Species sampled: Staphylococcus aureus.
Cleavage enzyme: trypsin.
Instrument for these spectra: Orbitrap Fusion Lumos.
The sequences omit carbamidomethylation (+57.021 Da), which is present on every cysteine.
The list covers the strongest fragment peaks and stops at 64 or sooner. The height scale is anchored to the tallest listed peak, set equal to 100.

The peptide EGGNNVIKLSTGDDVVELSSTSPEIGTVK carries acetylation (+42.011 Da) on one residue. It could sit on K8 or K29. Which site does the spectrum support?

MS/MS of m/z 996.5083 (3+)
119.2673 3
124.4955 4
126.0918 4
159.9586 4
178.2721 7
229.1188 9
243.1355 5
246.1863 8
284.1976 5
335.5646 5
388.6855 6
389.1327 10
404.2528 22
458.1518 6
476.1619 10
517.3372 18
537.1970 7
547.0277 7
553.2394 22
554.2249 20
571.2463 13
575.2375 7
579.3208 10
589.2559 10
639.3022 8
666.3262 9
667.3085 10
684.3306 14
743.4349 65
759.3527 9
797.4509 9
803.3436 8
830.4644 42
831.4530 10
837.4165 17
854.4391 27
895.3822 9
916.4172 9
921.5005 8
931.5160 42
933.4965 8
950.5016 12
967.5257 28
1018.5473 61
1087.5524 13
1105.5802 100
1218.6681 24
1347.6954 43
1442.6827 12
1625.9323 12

So it is K8: EGGNNVIK[+42.0106]LSTGDDVVELSSTSPEIGTVK. The assignment to K8 agrees with y7 at 743.4349, y10 at 1018.5473 and y11 at 1105.5802, while the assignment to K29 does not.

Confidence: 90%
Fragment matches: 246.1863 is y2, 404.2528 is y4, 517.3372 is y5, 743.4349 is y7, 830.4644 is y8, 931.5160 is y9, 1018.5473 is y10, 1105.5802 is y11, 1218.6681 is y12, 1347.6954 is y13, 571.2463 is b6, 684.3306 is b7, 854.4391 is b8, 967.5257 is b9, 1442.6827 is b14, 553.2394 is b6-H2O, 554.2249 is b6-NH3, 666.3262 is b7-H2O, 667.3085 is b7-NH3, 837.4165 is b8-NH3, 950.5016 is b9-NH3, 229.1188 is internal-VE, 243.1355 is internal-EL, 284.1976 is internal-IK[+42.0106], 389.1327 is internal-TGDD, 126.0918 is imm. K(ac)-NH3